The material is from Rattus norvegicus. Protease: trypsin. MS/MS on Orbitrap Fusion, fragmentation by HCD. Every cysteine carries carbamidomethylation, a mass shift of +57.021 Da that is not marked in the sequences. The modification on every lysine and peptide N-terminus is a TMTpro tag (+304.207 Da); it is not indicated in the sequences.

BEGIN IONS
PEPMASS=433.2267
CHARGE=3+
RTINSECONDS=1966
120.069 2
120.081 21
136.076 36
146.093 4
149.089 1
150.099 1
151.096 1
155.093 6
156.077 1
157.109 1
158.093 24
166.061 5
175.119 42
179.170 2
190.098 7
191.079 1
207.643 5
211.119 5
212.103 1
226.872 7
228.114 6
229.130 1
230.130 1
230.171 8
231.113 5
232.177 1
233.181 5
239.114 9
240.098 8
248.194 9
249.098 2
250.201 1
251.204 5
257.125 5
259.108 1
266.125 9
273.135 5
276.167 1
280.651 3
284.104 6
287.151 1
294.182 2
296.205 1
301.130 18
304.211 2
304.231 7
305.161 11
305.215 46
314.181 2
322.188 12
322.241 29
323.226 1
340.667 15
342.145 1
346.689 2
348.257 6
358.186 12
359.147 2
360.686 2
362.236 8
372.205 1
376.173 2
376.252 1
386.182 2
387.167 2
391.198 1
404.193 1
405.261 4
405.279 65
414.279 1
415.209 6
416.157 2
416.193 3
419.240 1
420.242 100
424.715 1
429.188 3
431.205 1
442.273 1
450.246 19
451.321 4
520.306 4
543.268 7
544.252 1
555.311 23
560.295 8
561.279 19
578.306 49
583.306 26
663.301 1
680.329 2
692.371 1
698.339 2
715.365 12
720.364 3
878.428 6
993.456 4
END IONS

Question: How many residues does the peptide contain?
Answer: It contains 7 residues.

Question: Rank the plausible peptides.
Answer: DYHQQFR - almost certain, 99%

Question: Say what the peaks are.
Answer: 175.119 = y1 | 322.188 = y2 | 450.246 = y3 | 578.306 = y4 | 715.365 = y5 | 358.186 = y5++ | 878.428 = y6 | 420.242 = b1 | 583.306 = b2 | 720.364 = b3 | 360.686 = b3++ | 424.715 = b4++ | 157.109 = y1-H2O | 158.093 = y1-NH3 | 305.161 = y2-NH3 | 560.295 = y4-H2O | 561.279 = y4-NH3 | 698.339 = y5-NH3 | 431.205 = y6-NH3++ | 555.311 = a2 | 692.371 = a3 | 229.130 = internal-QQ-CO | 257.125 = internal-QQ | 266.125 = internal-HQ | 273.135 = internal-YH-CO | 301.130 = internal-YH | 404.193 = internal-QQF | 429.188 = internal-YHQ | 120.081 = immonium F | 136.076 = immonium Y | 305.215 = whole tag

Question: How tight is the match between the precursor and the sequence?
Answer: Theoretical m/z = 433.2251, thus error = +3.6 ppm.